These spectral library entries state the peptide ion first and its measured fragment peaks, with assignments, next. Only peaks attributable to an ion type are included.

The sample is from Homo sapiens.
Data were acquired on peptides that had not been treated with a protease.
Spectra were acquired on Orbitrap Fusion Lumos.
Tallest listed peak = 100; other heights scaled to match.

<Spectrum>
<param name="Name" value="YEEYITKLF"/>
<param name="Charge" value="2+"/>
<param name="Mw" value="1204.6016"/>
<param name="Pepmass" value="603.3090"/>
<mz_array>102.055 120.081 136.076 166.086 230.149 241.082 259.092 265.118 279.170 293.112 343.233 406.198 407.264 422.155 456.317 508.312 535.239 585.219 621.396 670.307 698.299 784.459 799.346 895.492 913.502 927.438 1022.512 1024.531 1040.535 1042.542 1205.603</mz_array>
<intensity_array>5 14 83 19 36 5 8 100 13 87 15 6 20 37 11 40 5 14 22 5 5 35 7 13 70 6 8 8 17 23 12</intensity_array>
<assignment>"imm(E)" "imm(F)" "imm(Y)" "y1" "internal TK" "internal EE-H2O" "internal EE" "a2" "y2" "b2" "internal ITK" "internal EYI" "y3" "b3" "internal ITKL" "y4" "internal EEYI" "b4" "y5" "a5" "b5" "y6" "b6" "y7-H2O" "y7" "b7" "b8-H2O" "y8-H2O" "b8" "y8" "p"</assignment>
</Spectrum>
Reliability: 0.99

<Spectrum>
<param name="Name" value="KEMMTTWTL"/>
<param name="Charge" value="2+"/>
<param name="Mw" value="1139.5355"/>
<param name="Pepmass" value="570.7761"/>
<mz_array>132.102 159.091 215.139 233.149 240.134 258.145 260.138 288.134 371.172 389.184 401.219 419.227 490.231 502.210 520.224 603.263 621.273 694.325 704.310 722.320 865.394 890.387 908.398 981.455 991.436 1009.445</mz_array>
<intensity_array>38 31 9 77 5 4 6 16 7 15 4 6 3 4 18 8 15 4 30 58 5 27 100 4 37 67</intensity_array>
<assignment>"y1" "imm(W)" "y2-H2O" "y2" "b2-H2O" "b2" "internal TW-CO" "internal TW" "b3-H2O" "b3" "y3-H2O" "y3" "internal TTWT" "b4-H2O" "b4" "b5-H2O" "b5" "a6" "b6-H2O" "b6" "y7-H2O" "b7-H2O" "b7" "a8" "b8-H2O" "b8"</assignment>
</Spectrum>
Reliability: 0.99